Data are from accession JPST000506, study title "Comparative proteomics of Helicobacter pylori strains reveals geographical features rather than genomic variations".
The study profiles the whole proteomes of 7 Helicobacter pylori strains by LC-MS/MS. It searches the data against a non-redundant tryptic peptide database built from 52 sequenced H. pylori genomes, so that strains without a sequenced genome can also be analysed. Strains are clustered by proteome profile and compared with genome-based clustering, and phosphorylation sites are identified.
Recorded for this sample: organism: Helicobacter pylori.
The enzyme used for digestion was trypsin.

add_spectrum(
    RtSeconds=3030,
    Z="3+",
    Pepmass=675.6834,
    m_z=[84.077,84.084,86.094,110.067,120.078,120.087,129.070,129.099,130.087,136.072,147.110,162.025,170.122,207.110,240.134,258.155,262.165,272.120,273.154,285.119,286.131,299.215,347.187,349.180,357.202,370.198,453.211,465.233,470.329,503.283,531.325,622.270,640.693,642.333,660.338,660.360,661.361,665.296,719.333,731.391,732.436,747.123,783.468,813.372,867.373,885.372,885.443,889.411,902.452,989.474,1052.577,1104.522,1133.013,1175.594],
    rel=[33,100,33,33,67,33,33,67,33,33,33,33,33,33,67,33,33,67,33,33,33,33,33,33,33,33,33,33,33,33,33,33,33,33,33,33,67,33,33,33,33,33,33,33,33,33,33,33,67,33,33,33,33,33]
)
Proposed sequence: GKIGIFFGTDSGNAEAIAEK (90%)
Mods: none | Calculated monoisotopic mass: 2024.0215 Da | Bonds covered: 7 of 19 | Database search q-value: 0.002 | Protein match: Flavodoxin (fldA, O25776) | Protein's organism: Helicobacter pylori
Assignments: 86.094 (immonium L/I), 120.078 (immonium F), 130.087 (y1-NH3), 147.110 (y1), 347.187 (y3), 357.202 (y7-H2O^2), 453.211 (internal FFGT), 642.333 (y6-H2O), 660.360 (y6), 731.391 (y7), 885.443 (y9-NH3), 902.452 (y9), 989.474 (y10), 1104.522 (y11)